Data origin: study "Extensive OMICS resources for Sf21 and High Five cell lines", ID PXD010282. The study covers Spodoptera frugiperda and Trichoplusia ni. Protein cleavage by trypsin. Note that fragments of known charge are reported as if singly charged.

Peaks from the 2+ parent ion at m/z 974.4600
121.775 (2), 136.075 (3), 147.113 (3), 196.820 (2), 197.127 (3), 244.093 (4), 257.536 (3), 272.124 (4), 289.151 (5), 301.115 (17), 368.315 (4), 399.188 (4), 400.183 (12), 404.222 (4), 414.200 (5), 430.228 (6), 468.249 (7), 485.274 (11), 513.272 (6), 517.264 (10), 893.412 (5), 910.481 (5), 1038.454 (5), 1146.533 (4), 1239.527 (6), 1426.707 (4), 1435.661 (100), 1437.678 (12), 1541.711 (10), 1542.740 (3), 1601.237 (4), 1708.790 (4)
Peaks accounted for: 136.075 -> immonium Y, 147.113 -> y1, 197.127 -> internal PV, 244.093 -> internal DQ, 272.124 -> b3, 301.115 -> internal GDQ, 399.188 -> internal PVSD, 400.183 -> b4, 414.200 -> internal GDQL, 430.228 -> y4, 485.274 -> a5, 513.272 -> b5, 517.264 -> y5, 1239.527 -> y11, 1435.661 -> y13
Best match: VGDQLPVSDLYEDSPAN(+0.98)K
Estimated confidence: 0.85
PTMs: deamidation on N17; Elemental formula: C84H130N20O33; Share of listed intensity explained: 70%; Cleavages seen: 7 of 17; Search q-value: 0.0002; Protein: Peroxiredoxin-5 (LOC113497711, A0A7E5VYL1); Taxon: Trichoplusia ni